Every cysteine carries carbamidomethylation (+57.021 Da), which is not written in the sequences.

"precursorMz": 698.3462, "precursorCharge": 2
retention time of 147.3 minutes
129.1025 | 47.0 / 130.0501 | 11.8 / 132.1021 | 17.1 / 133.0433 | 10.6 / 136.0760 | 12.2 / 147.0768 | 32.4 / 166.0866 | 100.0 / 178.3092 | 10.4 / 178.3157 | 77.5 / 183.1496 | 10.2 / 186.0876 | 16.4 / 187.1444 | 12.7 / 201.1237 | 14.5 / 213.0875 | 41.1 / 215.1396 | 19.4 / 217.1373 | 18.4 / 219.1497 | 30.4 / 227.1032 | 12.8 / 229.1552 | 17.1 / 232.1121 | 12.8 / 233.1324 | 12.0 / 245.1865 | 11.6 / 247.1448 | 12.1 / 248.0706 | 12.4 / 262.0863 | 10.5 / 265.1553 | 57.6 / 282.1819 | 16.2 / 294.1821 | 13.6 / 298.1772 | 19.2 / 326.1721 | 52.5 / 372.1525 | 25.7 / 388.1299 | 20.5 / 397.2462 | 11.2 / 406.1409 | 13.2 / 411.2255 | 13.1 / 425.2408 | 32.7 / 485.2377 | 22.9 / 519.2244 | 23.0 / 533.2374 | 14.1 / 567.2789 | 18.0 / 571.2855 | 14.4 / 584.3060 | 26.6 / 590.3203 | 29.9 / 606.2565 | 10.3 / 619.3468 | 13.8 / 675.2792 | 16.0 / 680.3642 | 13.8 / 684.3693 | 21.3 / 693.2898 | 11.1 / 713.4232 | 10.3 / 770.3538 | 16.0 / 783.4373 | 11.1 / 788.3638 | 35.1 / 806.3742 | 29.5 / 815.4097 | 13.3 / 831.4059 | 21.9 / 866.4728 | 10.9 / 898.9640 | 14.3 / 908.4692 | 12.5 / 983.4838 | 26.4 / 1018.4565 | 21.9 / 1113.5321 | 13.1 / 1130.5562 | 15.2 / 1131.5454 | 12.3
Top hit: SCSAISSLPDIVF, probability 99%
Modifications: only the fixed ones | Formula: C61H98N14O21S | Theoretical neutral mass: 1394.6752 Da | Precursor mass error: +1.9 ppm | Intensity explained: 39% | Bonds covered: 9 of 12 | Neutral mass: 1394.678 Da | Residues whose order the peaks leave open: S1-C2, S3-A4, P9-D10
Matched peaks: 133.0433 [imm. C(cam)] | 166.0866 [y1] | 247.1448 [y2-H2O] | 248.0706 [b2] | 265.1553 [y2] | 298.1772 [SLP internal] | 326.1721 [LPD internal] | 388.1299 [b4-H2O] | 406.1409 [b4] | 425.2408 [PDIV internal] | 519.2244 [b5] | 590.3203 [y5] | 606.2565 [b6] | 675.2792 [b7-H2O] | 693.2898 [b7] | 788.3638 [b8-H2O] | 806.3742 [b8] | 1018.4565 [b10] | 1113.5321 [b11-H2O] | 1131.5454 [b11]

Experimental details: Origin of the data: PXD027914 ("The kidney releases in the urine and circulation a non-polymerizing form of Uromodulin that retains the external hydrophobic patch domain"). Organism of origin: Homo sapiens. The sample: method: Orbitrap Fusion Lumos, chymotrypsin digest, EThcD. Protease: chymotrypsin. Fragmentation was carried out by HCD.